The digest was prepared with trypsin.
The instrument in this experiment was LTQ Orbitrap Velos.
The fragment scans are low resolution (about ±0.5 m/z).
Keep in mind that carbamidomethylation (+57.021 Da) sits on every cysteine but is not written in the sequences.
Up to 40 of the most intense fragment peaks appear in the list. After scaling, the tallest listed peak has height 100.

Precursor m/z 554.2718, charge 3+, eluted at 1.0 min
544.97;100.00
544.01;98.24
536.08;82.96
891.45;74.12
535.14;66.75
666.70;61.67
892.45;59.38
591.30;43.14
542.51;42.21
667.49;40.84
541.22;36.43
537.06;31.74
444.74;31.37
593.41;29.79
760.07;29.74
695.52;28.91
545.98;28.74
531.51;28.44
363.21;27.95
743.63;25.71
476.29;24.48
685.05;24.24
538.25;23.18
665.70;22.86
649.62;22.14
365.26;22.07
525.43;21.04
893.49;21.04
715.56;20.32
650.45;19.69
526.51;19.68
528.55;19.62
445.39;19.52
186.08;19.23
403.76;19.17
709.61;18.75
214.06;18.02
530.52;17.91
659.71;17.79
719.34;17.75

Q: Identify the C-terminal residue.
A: Arginine, i.e. R.

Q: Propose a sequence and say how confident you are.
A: AAADHIYLSQDLGMR - very strong, 99%

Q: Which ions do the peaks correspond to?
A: a3 (186.08) | b3 (214.06) | y3 (363.21) | y7^2 (403.76) | y4 (476.29) | b10^2 (536.08) | y5 (591.30) | b11^2 (593.41) | y11^2 (666.70) | y12-18^2 (715.56) | y6 (719.34) | y13^2 (760.07)

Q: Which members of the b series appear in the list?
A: b3, b10 and b11.

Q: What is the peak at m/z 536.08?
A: m/z 536.08, ion b10^2, the first 10 residues (AAADHIYLSQ), charge 2+.